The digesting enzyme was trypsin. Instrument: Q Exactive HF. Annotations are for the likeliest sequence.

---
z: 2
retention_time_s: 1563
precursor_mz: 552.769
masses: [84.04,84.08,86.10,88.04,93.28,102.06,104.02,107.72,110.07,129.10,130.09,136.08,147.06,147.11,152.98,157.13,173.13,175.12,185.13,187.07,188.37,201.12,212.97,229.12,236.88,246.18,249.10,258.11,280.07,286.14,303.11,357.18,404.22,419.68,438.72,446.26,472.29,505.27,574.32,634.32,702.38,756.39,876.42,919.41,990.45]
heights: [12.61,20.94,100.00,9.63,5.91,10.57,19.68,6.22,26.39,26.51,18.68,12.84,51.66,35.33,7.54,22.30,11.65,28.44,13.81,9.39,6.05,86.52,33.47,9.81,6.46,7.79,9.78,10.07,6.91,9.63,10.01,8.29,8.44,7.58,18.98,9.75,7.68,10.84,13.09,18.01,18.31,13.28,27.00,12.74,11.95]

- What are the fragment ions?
  y1 (147.11) | y2 (246.18) | y4 (446.26) | y5 (574.32) | y6 (702.38) | y7 (876.42) | y7++ (438.72) | b2 (229.12) | y1-H2O (129.10) | y1-NH3 (130.09) | a1 (88.04) | a2 (201.12) | internal QE (258.11) | internal C[Propionamide]Q (303.11) | imm. E-H2O (84.04) | imm. K-NH3 (84.08) | imm. L/I (86.10) | imm. E (102.06)

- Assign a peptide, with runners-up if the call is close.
  DLC[Propionamide]QQEAVK (secure)

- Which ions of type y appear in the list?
  y1, y2, y4, y5, y6 and y7.